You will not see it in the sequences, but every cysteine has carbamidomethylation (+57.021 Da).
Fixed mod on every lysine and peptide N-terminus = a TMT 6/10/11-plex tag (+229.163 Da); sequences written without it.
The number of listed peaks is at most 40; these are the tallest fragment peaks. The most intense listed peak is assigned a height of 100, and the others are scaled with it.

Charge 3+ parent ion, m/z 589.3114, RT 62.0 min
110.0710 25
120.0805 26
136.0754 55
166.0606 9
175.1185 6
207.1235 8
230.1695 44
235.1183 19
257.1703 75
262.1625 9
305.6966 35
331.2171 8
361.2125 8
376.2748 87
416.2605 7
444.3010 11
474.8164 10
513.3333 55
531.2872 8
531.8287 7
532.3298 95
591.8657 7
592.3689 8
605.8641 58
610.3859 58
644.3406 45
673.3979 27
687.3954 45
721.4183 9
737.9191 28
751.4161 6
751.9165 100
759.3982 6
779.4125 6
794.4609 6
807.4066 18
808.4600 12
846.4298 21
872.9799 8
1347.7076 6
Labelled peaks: 175.1185 [y1 +R], 416.2605 [y3 +QL], 531.2872 [y4 +D], 759.3982 [y6 +DL], 846.4298 [y7 +S], 644.3406 [b4], 807.4066 [b5 +Y], 779.4125 [a5], 136.0754 [imm Y], 230.1695 [intact tag]
Leading candidate: IGEDYISDLDQLR
Probability: 0.99
Runners-up: none close
Modifications: only the fixed ones
Theoretical neutral mass: 1764.9097 Da
Measured neutral mass: 1764.912 Da
Order taken from the database: I1-D4, D8-L9, Q11-L12

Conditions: Organism(s): Mus musculus. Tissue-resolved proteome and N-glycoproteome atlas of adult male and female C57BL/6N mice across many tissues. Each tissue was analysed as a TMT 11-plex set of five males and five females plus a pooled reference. Sample details: strain: C57BL/6N; sex: male and female mixed in TMT set. The protease here was trypsin. For these measurements the instrument was Orbitrap Exploris 240 and fragmentation was done by HCD.